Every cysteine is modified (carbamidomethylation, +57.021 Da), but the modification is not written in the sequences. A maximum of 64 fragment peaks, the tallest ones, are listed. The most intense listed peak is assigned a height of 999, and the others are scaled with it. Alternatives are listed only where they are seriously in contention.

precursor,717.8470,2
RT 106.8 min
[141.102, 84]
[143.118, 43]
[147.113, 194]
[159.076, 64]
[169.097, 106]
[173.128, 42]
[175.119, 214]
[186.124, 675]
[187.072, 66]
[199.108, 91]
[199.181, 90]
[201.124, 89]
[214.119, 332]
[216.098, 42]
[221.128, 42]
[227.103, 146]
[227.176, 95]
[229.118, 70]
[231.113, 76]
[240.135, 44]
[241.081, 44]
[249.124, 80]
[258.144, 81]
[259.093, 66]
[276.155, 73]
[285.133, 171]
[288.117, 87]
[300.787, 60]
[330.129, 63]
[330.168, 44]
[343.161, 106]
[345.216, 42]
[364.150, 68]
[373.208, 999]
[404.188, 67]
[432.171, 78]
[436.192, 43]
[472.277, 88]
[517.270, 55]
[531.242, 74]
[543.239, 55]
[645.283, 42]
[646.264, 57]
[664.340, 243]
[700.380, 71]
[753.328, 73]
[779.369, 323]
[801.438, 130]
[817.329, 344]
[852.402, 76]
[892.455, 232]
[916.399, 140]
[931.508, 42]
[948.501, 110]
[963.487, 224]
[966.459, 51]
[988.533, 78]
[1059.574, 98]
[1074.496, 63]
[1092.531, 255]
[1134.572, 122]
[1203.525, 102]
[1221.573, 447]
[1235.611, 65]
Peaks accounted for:
  175.119 y1
  186.124 a2
  214.119 b2
  330.129 internal EEA
  343.161 b3
  404.188 y3
  517.270 y4
  543.239 b5
  664.340 y5
  779.369 y6
  892.455 y7
  963.487 y8
  1092.531 y9
  1221.573 y10
Best hit: NVEEAIN[Deamidated]FINDR (0.99)
PTMs: deamidation on N7 | Molecular formula: C61H95N17O23 | Monoisotopic mass: 1433.6787 Da | Precursor error: +0.5 ppm | Share of listed intensity explained: 39% | Bond coverage: 9 of 11 | Taxon: Rattus norvegicus

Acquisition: The sample was obtained from Rattus norvegicus. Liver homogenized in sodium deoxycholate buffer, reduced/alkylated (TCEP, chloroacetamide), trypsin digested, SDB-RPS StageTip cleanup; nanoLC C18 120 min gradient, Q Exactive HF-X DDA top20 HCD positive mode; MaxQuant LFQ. The sample: strain: Sprague-Dawley; material: liver; treatment: none (standard diet alone); dose: 0 mg/kg body weight; medium: standard diet; time: 12 weeks. Digestion of the proteins employed trypsin. MS2 fragmentation method: HCD.